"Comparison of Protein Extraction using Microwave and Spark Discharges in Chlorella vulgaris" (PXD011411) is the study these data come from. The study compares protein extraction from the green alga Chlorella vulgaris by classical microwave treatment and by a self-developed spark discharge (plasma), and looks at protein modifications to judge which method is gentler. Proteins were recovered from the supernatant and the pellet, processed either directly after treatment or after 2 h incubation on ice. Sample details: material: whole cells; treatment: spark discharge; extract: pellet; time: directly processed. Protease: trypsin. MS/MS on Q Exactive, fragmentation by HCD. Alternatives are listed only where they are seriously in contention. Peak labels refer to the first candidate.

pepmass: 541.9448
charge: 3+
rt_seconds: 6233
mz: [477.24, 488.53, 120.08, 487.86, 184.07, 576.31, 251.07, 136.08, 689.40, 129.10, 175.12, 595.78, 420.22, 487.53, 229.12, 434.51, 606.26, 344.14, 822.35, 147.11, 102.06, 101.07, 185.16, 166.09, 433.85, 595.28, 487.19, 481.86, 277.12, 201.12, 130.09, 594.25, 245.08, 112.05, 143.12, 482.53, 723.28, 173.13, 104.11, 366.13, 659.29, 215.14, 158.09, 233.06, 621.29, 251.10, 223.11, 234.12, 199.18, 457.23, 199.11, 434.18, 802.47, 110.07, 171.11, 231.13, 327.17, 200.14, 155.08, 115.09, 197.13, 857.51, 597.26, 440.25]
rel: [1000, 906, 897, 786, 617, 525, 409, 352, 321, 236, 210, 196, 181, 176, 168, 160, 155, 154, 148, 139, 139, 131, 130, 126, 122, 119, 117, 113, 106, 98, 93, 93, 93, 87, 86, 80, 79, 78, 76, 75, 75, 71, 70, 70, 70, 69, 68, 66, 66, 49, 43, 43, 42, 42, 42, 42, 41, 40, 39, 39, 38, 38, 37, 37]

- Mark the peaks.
  102.06 is immonium E | 136.08 is immonium Y | 158.09 is y(1)-17 | 175.12 is y(1) | 223.11 is a(2) | 251.10 is b(2) | 344.14 is internal DID | 366.13 is b(3) | 420.22 is y(4) | 477.24 is y(5) | 576.31 is y(6) | 594.25 is b(5) | 689.40 is y(7) | 723.28 is b(6) | 802.47 is y(8) | 822.35 is b(7)

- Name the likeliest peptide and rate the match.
  YSDIDEVILVGGSTR
Estimated confidence: very high, 99%

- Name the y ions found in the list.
  y1, y4, y5, y6, y7 and y8.